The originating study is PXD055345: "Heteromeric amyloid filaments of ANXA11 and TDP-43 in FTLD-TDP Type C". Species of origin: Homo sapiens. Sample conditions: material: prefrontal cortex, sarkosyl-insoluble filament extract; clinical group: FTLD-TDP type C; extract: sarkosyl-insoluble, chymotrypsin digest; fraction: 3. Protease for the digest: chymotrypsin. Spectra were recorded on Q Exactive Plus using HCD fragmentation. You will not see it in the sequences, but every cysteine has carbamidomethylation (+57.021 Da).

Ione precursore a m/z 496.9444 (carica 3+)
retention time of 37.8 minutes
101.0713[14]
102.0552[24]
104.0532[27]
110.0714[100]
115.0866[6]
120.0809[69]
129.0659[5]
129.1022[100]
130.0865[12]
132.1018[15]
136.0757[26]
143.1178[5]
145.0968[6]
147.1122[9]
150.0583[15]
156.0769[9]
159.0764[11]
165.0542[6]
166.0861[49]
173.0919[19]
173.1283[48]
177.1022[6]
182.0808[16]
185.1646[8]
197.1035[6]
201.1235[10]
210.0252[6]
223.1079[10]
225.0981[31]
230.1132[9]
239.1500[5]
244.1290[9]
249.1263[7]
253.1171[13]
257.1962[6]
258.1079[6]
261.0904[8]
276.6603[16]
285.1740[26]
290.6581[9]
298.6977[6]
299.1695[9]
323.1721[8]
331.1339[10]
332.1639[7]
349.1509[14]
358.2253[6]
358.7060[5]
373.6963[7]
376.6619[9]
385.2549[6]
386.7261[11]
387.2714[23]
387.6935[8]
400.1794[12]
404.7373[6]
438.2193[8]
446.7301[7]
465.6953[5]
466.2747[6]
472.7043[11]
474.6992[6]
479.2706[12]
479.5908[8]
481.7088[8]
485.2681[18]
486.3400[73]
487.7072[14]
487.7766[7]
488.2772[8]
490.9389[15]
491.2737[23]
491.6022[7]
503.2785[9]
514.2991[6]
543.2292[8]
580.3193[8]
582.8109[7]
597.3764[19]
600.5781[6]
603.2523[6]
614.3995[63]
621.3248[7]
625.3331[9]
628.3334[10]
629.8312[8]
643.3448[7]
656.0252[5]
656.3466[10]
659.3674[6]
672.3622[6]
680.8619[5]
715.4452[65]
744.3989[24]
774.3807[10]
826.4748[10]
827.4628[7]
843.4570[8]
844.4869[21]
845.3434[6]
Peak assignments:
mz,ion
101.0713,Imm-Q
102.0552,Imm-E
104.0532,Imm-M
129.1022,b2++
132.1018,y1+
257.1962,b2+
323.1721,b5++
358.2253,y6++
385.2549,b3+
387.2714,y3+
387.6935,b6++
438.2193,b7++
486.3400,y4+
490.9389,precursor-H2O+++
491.2737,precursor-NH3+++
514.2991,b4+
597.3764,y5-NH3+
614.3995,y5+
629.8312,b10++
680.8619,y11++
715.4452,y6+
774.3807,b6+
826.4748,y7-H2O+
827.4628,y7-NH3+
844.4869,y7+
Proposed sequence: KKQEMETQVRVL 99%
Mods: none
Formula: C63H113N19O20S
Monoisotopic mass: 1487.8130 Da
Precursor error: -1.1 ppm
Matched intensity: 37%
Bond coverage: 11 of 11
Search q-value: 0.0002
From protein: Huntingtin-interacting protein 1-related protein (HIP1R, O75146)
Position in protein: 977-988
Organism: Homo sapiens
Measured neutral mass: 1487.811 Da